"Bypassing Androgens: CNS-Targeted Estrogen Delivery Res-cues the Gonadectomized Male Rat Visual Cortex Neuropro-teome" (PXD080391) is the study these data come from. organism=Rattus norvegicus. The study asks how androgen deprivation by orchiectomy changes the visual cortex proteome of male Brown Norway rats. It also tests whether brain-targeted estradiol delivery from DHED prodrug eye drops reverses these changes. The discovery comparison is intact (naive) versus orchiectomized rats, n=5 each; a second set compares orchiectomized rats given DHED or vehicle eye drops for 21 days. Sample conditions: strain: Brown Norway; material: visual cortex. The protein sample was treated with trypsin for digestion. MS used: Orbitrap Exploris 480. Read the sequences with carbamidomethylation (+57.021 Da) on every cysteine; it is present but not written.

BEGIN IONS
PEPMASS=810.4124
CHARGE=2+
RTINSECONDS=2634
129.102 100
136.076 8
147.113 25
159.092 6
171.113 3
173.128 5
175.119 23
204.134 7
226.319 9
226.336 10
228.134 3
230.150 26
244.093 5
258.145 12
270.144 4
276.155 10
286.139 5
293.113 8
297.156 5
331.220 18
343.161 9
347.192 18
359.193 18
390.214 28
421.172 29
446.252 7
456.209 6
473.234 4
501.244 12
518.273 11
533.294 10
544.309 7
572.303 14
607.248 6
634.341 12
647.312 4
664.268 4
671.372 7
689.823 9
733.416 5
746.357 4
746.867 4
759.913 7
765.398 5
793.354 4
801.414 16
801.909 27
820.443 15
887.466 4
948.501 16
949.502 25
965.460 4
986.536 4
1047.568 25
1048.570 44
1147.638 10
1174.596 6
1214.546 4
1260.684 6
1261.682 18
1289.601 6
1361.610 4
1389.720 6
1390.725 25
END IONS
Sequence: KLFYSTFATDDRR, 0.99
Molecular formula: C73H110N20O22 | Calculated mass: 1618.8104 Da | Precursor mass error: -0.1 ppm | Intensity explained: 16% | Protein match: Enoyl-CoA hydratase, mitochondrial (Echs1, P14604) | Taxon: Rattus norvegicus | Order taken from the database: F3-F7, A8-D10
Fragment assignments: immonium Y (136.076); y(1) (175.119); y(2) (331.220); y(3) (446.252); y(11) 2+ (689.823); y(12) 2+ (746.357); prec-H2O 2+ (801.414); prec-H2O 2+ M+1 (801.909); b(7) (887.466); y(10)-NH3 (1214.546); b(11) (1289.601); y(11)-NH3 (1361.610)
Looks chimeric with: TKENVVQSVTSVAEK [z=2] - y(1) (147.113); b(2) (230.150); y(2) (276.155); y(3) (347.192); b(3) (359.193); b(4) (473.234); y(5) (533.294); b(5) (572.303); y(6) (634.341); b(6) (671.372); y(8) (820.443); y(9) (948.501); y(10) (1047.568); y(12) (1260.684); y(13) (1389.720)